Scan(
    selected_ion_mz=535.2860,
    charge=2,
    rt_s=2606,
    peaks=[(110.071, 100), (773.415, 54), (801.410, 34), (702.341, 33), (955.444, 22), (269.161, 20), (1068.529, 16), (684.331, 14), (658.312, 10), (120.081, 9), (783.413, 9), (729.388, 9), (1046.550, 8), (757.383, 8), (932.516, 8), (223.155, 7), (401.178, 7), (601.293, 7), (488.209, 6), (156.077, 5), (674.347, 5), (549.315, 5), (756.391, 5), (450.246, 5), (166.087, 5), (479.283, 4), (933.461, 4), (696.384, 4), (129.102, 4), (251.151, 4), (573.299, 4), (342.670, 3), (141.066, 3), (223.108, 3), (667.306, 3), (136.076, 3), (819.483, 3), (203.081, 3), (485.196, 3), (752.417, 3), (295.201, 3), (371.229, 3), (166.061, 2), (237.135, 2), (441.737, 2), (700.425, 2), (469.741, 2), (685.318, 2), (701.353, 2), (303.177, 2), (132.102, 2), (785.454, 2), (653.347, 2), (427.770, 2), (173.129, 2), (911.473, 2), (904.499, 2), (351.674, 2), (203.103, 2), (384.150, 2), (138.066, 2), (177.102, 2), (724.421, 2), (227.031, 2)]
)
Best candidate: REDSITVHI
Confidence in the match: 99%
Elemental formula: C45H76N14O16
Explained intensity: 59%
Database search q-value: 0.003
Neutral mass: 1068.557 Da
Peaks accounted for: 132.102: y(1) +I, 269.161: y(2) +H, 401.178: b(3) +RED, 488.209: b(4) +S, 601.293: b(5) +I, 702.341: b(6) +T, 351.674: b(6)++, 801.410: b(7) +V, 469.741: b(8)++ +H, 251.151: y(2)-H2O, 384.150: b(3)-NH3, 684.331: b(6)-H2O, 685.318: b(6)-NH3, 342.670: b(6)-H2O++, 573.299: a(5), 674.347: a(6), 773.415: a(7), 237.135: int. VH, 110.071: Imm-H

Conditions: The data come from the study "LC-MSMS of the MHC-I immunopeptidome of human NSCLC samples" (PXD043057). Sample organism: Homo sapiens. The peptides under study were measured in the absence of a protease digestion step. The mass spectrometer was orbitrap.